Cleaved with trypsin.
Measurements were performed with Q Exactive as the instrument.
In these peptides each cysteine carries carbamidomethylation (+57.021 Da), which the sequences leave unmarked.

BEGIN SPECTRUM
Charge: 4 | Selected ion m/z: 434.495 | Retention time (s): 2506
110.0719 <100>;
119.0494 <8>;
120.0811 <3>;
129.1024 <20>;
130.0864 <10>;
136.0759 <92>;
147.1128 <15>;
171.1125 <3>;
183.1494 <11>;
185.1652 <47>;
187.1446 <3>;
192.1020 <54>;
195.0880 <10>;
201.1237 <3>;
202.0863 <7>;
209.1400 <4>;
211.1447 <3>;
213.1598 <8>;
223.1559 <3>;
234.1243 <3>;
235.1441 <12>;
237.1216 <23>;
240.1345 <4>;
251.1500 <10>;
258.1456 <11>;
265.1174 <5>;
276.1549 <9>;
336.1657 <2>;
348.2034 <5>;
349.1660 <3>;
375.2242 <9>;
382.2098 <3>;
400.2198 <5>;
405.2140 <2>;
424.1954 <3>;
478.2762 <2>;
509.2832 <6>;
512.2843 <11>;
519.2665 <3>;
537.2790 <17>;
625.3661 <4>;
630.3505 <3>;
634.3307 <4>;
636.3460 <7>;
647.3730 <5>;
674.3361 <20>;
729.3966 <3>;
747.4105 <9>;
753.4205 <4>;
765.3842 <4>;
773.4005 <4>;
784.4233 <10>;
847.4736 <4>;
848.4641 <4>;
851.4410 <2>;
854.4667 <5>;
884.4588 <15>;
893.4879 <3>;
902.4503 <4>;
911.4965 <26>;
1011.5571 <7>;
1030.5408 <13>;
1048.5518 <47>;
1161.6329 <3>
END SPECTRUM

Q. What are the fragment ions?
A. [(110.0719, "imm(H)"), (136.0759, "imm(Y)"), (185.1652, "a2"), (1048.5518, "y10"), (911.4965, "y9"), (237.1216, "internal-YT-CO"), (129.1024, "y1-H2O"), (147.1128, "y1"), (1030.5408, "y10-H2O"), (512.2843, "y4"), (258.1456, "y2-H2O"), (183.1494, "internal-PL-CO"), (130.0864, "y1-NH3"), (195.0880, "internal-HG"), (251.1500, "internal-LH"), (375.2242, "y3"), (276.1549, "y2"), (213.1598, "b2"), (854.4667, "y8"), (265.1174, "internal-YT"), (348.2034, "internal-PLH"), (753.4205, "y7"), (625.3661, "y5"), (211.1447, "internal-PL"), (893.4879, "y9-H2O"), (1161.6329, "y11"), (223.1559, "internal-LH-CO")]

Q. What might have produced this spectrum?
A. IVYTPLHGTGALHVEK (99%)

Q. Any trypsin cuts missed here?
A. No missed cleavages.